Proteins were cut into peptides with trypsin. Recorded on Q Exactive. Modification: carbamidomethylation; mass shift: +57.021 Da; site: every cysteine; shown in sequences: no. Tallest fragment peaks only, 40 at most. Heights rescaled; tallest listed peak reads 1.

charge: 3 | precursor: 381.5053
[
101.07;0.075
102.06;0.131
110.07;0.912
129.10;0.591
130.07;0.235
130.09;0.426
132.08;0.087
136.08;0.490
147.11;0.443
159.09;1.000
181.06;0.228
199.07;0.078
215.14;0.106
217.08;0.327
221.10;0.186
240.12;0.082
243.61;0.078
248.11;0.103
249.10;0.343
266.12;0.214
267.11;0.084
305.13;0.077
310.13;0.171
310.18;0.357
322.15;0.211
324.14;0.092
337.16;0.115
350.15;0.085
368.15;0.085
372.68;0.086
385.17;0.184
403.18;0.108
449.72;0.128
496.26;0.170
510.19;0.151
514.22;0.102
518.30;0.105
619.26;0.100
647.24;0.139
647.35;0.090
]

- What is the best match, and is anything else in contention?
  {"DEHQHWYK": "99%"}

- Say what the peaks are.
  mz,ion
101.07,imm(Q)
102.06,imm(E)
110.07,imm(H)
129.10,y1-18
130.09,y1-17
136.08,imm(Y)
147.11,y1
159.09,imm(W)
217.08,a2
240.12,y3-17^2
249.10,int(EH-18)
266.12,int(HQ)
267.11,int(EH)
310.18,y2
322.15,int(WY-28)
324.14,int(HW)
350.15,int(WY)
372.68,y5-17^2
403.18,int(HQH)
449.72,y6^2
496.26,y3
510.19,b4

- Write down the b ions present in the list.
  b4.

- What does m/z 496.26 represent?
  The m/z 496.26 peak is y3, meaning the last 3 residues (WYK), charge 1+.

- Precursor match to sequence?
  Theoretical m/z 381.5053; mass error 0.0 ppm.

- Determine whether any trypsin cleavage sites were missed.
  None were missed.